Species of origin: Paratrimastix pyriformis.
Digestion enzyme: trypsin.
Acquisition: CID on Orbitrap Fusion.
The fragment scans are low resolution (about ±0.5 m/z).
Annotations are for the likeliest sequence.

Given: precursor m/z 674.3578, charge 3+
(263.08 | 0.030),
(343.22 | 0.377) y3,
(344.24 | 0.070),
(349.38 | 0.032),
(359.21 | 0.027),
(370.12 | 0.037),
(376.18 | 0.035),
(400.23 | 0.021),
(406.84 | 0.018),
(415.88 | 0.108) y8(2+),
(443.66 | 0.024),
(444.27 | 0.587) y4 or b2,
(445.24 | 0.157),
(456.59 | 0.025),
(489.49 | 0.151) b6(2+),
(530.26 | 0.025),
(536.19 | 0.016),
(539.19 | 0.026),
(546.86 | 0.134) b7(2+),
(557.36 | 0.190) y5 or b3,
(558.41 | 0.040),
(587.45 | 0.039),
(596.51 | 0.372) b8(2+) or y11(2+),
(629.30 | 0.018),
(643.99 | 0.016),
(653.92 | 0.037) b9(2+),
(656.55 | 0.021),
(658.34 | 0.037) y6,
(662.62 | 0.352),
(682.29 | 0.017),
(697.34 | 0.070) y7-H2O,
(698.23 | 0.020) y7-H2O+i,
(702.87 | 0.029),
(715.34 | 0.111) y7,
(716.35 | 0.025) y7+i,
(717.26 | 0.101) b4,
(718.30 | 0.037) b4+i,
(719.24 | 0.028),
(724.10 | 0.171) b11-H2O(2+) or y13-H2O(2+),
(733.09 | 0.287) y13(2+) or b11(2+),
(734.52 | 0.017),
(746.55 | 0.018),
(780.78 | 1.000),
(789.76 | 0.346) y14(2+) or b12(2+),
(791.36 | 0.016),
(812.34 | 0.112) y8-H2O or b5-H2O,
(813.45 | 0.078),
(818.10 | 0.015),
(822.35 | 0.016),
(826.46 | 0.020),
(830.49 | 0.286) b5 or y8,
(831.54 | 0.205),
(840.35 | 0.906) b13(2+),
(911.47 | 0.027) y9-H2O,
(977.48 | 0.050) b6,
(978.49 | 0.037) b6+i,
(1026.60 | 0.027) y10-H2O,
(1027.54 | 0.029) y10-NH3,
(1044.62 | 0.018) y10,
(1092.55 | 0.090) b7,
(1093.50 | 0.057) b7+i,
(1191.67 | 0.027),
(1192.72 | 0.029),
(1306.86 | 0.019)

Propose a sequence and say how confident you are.
[+229.1629]-DVLC[+57.0215]LFDVDGTLTPAR
How sure: 99%